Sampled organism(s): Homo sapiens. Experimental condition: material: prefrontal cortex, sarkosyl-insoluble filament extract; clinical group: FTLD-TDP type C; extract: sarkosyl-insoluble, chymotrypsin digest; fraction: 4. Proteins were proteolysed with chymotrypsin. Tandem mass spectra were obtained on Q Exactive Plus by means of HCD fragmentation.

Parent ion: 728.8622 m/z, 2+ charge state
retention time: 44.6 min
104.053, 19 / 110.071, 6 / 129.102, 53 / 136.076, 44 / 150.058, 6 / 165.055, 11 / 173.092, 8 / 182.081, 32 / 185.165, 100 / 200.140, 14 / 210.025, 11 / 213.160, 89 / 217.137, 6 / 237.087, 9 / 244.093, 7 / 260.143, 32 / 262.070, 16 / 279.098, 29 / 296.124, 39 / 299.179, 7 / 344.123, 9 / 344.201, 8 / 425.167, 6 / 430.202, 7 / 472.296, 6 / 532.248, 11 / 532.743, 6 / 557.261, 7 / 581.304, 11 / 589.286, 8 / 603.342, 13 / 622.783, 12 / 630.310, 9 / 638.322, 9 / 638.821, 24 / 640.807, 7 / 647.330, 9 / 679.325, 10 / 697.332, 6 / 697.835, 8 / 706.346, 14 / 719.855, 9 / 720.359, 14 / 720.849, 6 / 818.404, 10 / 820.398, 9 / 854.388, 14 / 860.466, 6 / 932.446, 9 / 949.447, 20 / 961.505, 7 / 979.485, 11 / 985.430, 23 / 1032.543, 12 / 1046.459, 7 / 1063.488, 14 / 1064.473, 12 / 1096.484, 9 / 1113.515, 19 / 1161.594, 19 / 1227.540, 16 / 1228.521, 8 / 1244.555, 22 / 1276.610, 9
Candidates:
1. VLMKMKETAENY - near certain, 99%
PTMs: none; Chemical formula: C63H105N15O20S2; Calculated monoisotopic mass: 1455.7102 Da; Precursor mass error: -0.2 ppm; Cleavages seen: 10 of 11; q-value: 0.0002; From protein: Stress-70 protein, mitochondrial (HSPA9, P38646); Protein positions: 170-181; Species: Homo sapiens; Measured neutral mass: 1455.710 Da; Stretches of unproven order: K6-E7
Peak annotations:
- 104.05: imm M
- 136.08: imm Y
- 173.09: TA internal
- 182.08: y1
- 185.17: a2
- 213.16: b2
- 244.09: EN internal
- 260.14: MK internal
- 279.10: y2-NH3
- 296.12: y2
- 344.20: b3
- 425.17: y3
- 472.30: b4
- 557.26: y9++
- 581.30: b10++
- 603.34: b5
- 622.78: y10++
- 638.32: b11++
- 679.33: y11++
- 719.86: precursor-H2O++
- 720.36: precursor-NH3++
- 854.39: y7
- 860.47: b7
- 961.51: b8
- 985.43: y8
- 1032.54: b9
- 1096.48: y9-NH3
- 1113.52: y9
- 1161.59: b10
- 1227.54: y10-NH3
- 1244.56: y10